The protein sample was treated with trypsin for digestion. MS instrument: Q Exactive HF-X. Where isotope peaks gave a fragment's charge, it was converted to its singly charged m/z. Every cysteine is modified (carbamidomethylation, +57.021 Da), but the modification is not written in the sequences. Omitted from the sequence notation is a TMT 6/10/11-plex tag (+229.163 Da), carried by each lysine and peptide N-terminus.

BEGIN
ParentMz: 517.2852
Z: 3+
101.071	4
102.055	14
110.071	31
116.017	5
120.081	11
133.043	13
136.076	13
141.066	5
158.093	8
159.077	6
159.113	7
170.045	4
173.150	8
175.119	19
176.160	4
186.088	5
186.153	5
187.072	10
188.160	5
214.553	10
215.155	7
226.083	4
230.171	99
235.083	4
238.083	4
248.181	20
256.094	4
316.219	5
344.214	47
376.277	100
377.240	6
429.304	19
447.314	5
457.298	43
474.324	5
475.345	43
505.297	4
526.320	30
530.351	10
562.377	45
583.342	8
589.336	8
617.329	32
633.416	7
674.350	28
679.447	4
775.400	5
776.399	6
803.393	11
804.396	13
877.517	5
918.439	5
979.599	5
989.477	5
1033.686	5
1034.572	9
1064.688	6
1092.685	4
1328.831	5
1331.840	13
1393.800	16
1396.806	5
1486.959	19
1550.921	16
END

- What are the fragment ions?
  y1 +K = 376.28 | y2 +V = 475.35 | y3 +S = 562.38 | y4 +A = 633.42 | b1 +N = 344.21 | b2 +I = 457.30 | b3 +C = 617.33 | b4 +G = 674.35 | b5 +E = 803.39 | a1 = 316.22 | a2 = 429.30 | a3 = 589.34 | a5 = 775.40 | int(AS-H2O) = 141.07 | int(NA-CO) = 158.09 | int(AS) = 159.08 | int(NA) = 186.09 | int(GE) = 187.07 | imm(E) = 102.06 | imm(C(cam)) = 133.04 | whole tag = 230.17

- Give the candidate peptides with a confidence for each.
  NICGENASVK (99%)

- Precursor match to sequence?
  A theoretical m/z of 517.2851 puts the error at +0.1 ppm.

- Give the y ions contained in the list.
  y1, y2, y3 and y4.

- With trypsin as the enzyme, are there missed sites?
  The peptide contains none.

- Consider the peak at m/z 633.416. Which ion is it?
  For m/z 633.416, the assignment is y4: the last 4 residues (ASVK), charge 1+.